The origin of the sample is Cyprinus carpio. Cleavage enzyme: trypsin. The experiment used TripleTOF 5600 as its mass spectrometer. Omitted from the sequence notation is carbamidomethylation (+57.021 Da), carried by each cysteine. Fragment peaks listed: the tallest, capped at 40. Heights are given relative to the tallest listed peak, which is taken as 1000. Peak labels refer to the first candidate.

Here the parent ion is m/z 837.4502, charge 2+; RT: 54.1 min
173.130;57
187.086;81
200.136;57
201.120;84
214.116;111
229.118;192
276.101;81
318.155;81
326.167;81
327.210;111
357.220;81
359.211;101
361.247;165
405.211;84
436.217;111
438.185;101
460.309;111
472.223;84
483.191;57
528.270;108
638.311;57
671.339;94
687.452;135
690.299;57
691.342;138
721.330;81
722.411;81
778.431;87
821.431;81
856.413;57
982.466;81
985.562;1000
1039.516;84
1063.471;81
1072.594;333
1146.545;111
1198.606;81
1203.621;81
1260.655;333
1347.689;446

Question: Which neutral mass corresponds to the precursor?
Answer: From (m/z − 1.00728) × 2 we get 1672.886 Da.

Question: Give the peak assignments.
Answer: 361.247 y3 +LTK; 460.309 y4 +V; 687.452 y6 +NL; 985.562 y9 +PSN; 1072.594 y10 +S; 1203.621 y11 +M; 1260.655 y12 +G; 1347.689 y13 +S; 214.116 b2 +VN; 276.101 int SGM

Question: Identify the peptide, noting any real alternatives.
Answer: {"VNLSGMSPSNNLVLTK": "99%"}

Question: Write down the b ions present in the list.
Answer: b2.

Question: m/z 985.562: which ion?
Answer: Ion y9 is the peak at m/z 985.562: the last 9 residues (PSNNLVLTK), charge 1+.

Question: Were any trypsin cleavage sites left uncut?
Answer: None were missed.

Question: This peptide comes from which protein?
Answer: Serpin B6 (LOC122140051, A0A9Q9X9J7), residues 358 to 373.